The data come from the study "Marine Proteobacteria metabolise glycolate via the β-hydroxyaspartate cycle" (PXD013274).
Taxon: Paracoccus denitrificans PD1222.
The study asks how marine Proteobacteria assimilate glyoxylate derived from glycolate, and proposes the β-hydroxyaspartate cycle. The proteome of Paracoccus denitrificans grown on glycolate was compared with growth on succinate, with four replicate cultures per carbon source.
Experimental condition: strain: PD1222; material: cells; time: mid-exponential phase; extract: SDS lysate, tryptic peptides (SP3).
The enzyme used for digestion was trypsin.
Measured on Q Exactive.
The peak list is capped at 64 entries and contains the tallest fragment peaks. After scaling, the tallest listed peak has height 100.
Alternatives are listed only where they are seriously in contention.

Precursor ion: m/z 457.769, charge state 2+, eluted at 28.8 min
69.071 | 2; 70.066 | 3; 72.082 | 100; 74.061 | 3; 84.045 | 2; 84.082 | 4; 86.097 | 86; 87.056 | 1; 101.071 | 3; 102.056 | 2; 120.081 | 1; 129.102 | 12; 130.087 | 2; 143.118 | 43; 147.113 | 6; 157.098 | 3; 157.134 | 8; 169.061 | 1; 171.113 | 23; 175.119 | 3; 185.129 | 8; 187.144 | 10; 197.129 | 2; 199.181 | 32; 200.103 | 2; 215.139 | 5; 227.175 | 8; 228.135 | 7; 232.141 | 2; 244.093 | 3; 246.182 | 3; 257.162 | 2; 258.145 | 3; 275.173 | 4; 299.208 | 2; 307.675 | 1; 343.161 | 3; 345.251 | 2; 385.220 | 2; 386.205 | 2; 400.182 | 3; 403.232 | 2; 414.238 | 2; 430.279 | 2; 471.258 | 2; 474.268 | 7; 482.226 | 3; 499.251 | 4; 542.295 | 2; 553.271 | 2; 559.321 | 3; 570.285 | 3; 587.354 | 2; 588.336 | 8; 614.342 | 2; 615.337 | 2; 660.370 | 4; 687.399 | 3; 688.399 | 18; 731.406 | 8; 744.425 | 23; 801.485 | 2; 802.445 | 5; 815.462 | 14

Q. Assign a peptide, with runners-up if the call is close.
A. VAGVENVVK
Probability correct: 99%

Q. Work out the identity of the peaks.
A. 147.11 [y1]; 246.18 [y2]; 345.25 [y3]; 588.34 [y5]; 687.40 [y6]; 744.43 [y7]; 815.46 [y8]; 171.11 [b2]; 228.14 [b3]; 570.29 [b6]; 129.10 [y1-H2O]; 130.09 [y1-NH3]; 143.12 [a2]; 542.30 [a6]; 157.10 [internal GV]; 244.09 [internal EN]; 343.16 [internal VEN]; 400.18 [internal GVEN]; 72.08 [Imm-V]; 84.05 [Imm-E-H2O]; 84.08 [Imm-K-NH3]; 87.06 [Imm-N]; 102.06 [Imm-E]
Another precursor seems to contribute: IITIAQQK (2+), giving 227.18 [b2]; 275.17 [y2]; 403.23 [y3]; 474.27 [y4]; 587.35 [y5]; 688.40 [y6]; 801.49 [y7]